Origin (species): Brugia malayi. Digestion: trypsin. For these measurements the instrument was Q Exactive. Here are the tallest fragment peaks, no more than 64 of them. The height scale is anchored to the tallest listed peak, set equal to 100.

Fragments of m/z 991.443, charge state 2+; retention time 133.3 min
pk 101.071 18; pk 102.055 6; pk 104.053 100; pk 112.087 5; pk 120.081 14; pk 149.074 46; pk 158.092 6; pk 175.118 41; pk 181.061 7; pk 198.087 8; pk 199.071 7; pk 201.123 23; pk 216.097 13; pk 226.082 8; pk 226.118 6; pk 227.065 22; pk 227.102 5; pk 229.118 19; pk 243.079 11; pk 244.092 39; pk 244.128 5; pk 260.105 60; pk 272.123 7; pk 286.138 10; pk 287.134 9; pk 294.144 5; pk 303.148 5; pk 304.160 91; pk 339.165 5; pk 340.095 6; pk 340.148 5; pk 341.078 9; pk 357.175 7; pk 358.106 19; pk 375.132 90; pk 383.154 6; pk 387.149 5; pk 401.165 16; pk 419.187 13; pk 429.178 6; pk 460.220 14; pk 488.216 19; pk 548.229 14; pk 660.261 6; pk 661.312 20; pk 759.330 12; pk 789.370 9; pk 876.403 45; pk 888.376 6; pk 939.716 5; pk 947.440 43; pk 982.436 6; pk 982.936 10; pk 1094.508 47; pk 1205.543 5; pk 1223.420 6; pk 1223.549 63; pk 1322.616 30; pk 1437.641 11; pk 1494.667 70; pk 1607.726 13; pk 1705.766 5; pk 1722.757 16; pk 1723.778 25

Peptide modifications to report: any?
The answer is no.

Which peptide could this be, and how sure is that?
1) MQDIGDVEFASQLEDER - 99%

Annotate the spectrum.
175.118 y1
304.160 y2
419.187 y3
548.229 y4
661.312 y5
789.370 y6
876.403 y7
947.440 y8
1094.508 y9
1223.549 y10
1322.616 y11
1437.641 y12
1494.667 y13
260.105 b2
375.132 b3
488.216 b4
660.261 b6
759.330 b7
888.376 b8
158.092 y1-NH3
287.134 y2-NH3
1205.543 y10-H2O
243.079 b2-NH3
358.106 b3-NH3
460.220 a4
982.436 p-H2O++
982.936 p-NH3++
198.087 int(SQ-H2O)
201.123 int(DI-CO)
216.097 int(SQ)
229.118 int(DI)
244.092 int(QD)
272.123 int(GDV)
286.138 int(DIG)
357.175 int(QDI)
401.165 int(DIGD)
101.071 Q immonium
102.055 E immonium
104.053 M immonium
112.087 R-NH3 immonium
120.081 F immonium

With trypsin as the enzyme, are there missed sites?
No.